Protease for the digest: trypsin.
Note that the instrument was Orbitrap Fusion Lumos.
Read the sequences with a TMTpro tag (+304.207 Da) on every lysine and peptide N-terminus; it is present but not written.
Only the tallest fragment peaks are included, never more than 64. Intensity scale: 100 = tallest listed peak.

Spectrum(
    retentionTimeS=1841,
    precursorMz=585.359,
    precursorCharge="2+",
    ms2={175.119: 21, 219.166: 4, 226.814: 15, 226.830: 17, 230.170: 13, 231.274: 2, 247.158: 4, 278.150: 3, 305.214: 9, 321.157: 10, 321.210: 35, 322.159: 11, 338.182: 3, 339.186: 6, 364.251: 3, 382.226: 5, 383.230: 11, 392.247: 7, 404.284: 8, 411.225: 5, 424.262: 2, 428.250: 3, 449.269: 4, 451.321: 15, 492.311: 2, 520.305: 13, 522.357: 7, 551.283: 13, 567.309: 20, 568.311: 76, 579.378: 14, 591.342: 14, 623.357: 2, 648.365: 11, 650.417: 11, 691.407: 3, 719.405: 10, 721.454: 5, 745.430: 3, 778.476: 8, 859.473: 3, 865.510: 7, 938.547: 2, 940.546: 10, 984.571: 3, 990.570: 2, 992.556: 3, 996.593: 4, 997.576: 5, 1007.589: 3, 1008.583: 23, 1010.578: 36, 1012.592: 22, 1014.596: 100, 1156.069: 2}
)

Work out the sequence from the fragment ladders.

A precursor at m/z 585.359 with charge 2+ means a neutral mass of 1168.703 Da.

In the y series, reading runs from the C-terminus and begins at water plus a proton (19.018):
y1 451.321: +432.303 = K(+304.21)
y2 522.357: +71.036 = A
y3 579.378: +57.021 = G
y4 650.417: +71.039 = A
y5 721.454: +71.037 = A
y6 778.476: +57.022 = G
From the last y ion to the whole peptide (MH+): 391.23 = S with the terminal +304.21

b series, N-terminal residue first, counted from a proton (1.007):
b1 392.247: +391.240 = S with the terminal +304.21
b2 449.269: +57.022 = G
b3 520.305: +71.036 = A
b4 591.342: +71.037 = A
b5 648.365: +57.023 = G
b6 719.405: +71.040 = A
From the final b ion to the whole peptide (MH+ minus water): 432.30 = K(+304.21)

The matching peptide is SGAAGAK; 1168.706 Da is its calculated mass.

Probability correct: 0.99
Annotation:
305.214 → whole tag
364.251 → a1
392.247 → b1
449.269 → b2
451.321 → y1
492.311 → a3
520.305 → b3
522.357 → y2
579.378 → y3
591.342 → b4
648.365 → b5
650.417 → y4
691.407 → a6
719.405 → b6
721.454 → y5
778.476 → y6